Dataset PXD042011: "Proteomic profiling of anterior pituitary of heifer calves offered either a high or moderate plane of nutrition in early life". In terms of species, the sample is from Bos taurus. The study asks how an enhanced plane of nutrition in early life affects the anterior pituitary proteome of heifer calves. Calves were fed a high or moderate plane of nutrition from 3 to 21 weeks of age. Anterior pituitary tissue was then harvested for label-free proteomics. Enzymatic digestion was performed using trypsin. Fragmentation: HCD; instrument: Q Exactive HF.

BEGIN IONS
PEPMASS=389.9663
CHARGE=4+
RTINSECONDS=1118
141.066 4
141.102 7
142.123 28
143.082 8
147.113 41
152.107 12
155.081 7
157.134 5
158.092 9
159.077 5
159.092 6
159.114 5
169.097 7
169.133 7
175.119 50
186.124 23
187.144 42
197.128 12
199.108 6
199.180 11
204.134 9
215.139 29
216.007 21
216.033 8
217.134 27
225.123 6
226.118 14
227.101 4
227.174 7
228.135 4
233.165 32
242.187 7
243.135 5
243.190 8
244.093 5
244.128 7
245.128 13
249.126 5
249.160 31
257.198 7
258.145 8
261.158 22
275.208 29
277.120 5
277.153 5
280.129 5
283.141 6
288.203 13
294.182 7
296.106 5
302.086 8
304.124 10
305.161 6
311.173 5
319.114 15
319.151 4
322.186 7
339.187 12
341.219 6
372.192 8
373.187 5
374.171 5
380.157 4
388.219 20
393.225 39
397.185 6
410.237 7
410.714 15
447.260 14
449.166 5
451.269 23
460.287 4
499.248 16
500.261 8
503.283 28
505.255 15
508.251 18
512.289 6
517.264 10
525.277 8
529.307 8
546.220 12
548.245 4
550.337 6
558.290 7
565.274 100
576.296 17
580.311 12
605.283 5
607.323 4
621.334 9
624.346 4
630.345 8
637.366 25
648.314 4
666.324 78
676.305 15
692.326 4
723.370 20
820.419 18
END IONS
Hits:
#1 LKGPQNVPFEGDKK (prob. 90%)
Formula: C70H113N19O21
Error: +0.2 ppm
Share of listed intensity explained: 15%
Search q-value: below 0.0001
Protein: 6-phosphogluconate dehydrogenase, decarboxylating (PGD, A0A3S5ZPM3)
Organism: Bos taurus
Neutral mass: 1555.836 Da
Marked peaks: 141.102 -> b3-H2O++, 147.113 -> y1, 242.187 -> b2, 257.198 -> y2-H2O, 275.208 -> y2, 311.173 -> b6-NH3++, 410.714 -> y7++, 447.260 -> y4, 517.264 -> y9++, 558.290 -> y5-H2O, 576.296 -> y5, 621.334 -> b6-NH3, 723.370 -> y6, 820.419 -> y7
Another precursor seems to contribute: LTGDAFR, 2+, precursor 390.21. Ions: 175.119 -> y1, 215.139 -> b2, 322.186 -> y2, 393.225 -> y3, 508.251 -> y4, 565.274 -> y5, 666.324 -> y6